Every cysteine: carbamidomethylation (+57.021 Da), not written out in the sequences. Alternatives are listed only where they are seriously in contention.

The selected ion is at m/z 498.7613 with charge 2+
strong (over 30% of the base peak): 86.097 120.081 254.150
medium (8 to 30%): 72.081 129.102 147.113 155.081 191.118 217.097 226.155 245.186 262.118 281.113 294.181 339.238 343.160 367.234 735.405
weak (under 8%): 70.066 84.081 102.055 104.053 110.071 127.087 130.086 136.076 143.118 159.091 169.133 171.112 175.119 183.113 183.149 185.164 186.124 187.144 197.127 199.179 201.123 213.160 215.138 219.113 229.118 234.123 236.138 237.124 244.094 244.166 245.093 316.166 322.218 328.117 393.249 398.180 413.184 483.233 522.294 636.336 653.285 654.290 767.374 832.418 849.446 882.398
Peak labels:
120.081	imm. F
262.118	b2
72.081	imm. V
147.113	y1
294.181	y2
129.102	y1-H2O
735.405	y6
343.160	internal VNE
636.336	y5
245.093	b2-NH3
84.081	imm. K-NH3
849.446	y7
130.086	y1-NH3
522.294	y4
393.249	y3
234.123	a2
832.418	y7-NH3
102.055	imm. E
What it could be:
* FNVNEVFK (very strong)
Modifications: none | Formula: C47H69N11O13 | Precursor error: +0.4 ppm | Bonds covered: 7 of 7 | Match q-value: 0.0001 | Measured neutral mass: 995.508 Da | Order taken from the database: none

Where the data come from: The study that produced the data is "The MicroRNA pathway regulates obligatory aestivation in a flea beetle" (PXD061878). The sample is from Psylliodes chrysocephalus. The sample: material: whole body, adult females (pool of 4). Protease for the digest: trypsin. MS2 spectra: HCD, acquired on Q Exactive.